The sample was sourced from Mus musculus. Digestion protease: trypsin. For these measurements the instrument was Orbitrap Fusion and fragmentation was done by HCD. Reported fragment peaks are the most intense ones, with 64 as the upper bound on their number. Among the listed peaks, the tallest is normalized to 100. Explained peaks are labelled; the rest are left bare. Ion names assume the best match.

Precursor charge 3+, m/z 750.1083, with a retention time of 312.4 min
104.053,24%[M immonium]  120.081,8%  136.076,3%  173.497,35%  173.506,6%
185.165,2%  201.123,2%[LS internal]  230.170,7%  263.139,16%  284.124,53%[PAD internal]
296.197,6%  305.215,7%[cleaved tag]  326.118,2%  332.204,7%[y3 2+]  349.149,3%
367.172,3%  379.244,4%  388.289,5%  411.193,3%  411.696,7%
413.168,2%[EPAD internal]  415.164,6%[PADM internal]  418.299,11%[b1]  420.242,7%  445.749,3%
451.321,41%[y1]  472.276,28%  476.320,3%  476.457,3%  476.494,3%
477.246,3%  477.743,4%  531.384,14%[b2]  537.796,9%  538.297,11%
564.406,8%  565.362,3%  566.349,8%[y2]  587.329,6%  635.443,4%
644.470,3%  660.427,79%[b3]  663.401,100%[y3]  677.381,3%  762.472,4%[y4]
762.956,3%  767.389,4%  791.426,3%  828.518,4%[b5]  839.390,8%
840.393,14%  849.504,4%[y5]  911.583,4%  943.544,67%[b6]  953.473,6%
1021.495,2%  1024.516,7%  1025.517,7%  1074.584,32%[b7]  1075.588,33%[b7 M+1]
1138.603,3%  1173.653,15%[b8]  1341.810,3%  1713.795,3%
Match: [+304.2071]-LLEPADMVLLSVPDK[+304.2071] (99%)
Modified residues: a TMTpro tag on the N-terminus and a TMTpro tag on K15
Molecular formula: C90[13C]14H176N18[15N]4O29S
Monoisotopic mass: 2247.3045 Da
Precursor mass error: -0.7 ppm
Matched intensity: 65%
Cleavages seen: 12 of 14
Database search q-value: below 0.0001
From protein: EH domain-binding protein 1-like protein 1 (Ehbp1l1, Q99MS7)
Protein positions: 1287-1301
Species: Mus musculus
Residues whose order the peaks leave open: P4-A5